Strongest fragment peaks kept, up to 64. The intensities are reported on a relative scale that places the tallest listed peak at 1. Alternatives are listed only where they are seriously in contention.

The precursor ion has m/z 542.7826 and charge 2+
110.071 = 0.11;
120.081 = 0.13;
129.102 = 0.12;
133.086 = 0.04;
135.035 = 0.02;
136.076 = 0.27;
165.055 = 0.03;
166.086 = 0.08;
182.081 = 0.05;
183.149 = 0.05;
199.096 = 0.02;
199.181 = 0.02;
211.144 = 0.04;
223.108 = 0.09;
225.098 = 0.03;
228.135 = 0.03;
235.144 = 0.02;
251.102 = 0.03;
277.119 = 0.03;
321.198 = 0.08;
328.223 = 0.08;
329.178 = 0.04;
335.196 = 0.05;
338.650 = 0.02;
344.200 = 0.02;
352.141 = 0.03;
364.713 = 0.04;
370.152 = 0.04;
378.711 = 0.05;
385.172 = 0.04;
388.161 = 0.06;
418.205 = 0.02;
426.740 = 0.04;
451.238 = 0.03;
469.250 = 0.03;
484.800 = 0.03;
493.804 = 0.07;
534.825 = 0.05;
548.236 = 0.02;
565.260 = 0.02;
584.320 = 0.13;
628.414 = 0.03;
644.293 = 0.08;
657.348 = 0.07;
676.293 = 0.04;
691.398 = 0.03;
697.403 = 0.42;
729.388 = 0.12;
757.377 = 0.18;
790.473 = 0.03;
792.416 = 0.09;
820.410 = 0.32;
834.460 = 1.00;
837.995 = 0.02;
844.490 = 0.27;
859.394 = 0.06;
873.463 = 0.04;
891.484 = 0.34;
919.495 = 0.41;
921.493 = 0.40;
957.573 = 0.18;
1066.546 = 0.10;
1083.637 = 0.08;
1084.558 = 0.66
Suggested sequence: YSHLRYVF
Assignment confidence: 99%
Other candidates: -
Formula: C53H73N13O12
Calculated monoisotopic mass: 1083.5502 Da
Mass error: +0.4 ppm
Intensity explained: 56%
Cleavages seen: 7 of 7
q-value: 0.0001
Protein: Protocadherin Fat 1 (FAT1, Q14517)
Residues: 395-402
Organism: Homo sapiens
Measured neutral mass: 1083.551 Da
Order not fixed by the main ion series: none
Explained peaks: 166.086 [y1], 584.320 [y4], 697.403 [y5], 834.460 [y6], 921.493 [y7], 251.102 [b2], 388.161 [b3], 657.348 [b5], 329.178 [b5++], 820.410 [b6], 370.152 [b3-H2O], 451.238 [b7-H2O++], 223.108 [a2], 792.416 [a6], 1084.558 [precursor], 225.098 [int. SH], 110.071 [H immonium], 120.081 [F immonium], 136.076 [Y immonium]

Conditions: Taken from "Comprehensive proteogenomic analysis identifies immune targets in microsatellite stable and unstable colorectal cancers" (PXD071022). The sample derives from Homo sapiens. Experimental condition: material: primary tumor tissue (colon); clinical group: colorectal adenocarcinoma; extract: HLA class I peptides (W6/32 immunoprecipitation). The samples were not digested with a protease. Spectra were acquired on Orbitrap Ascend.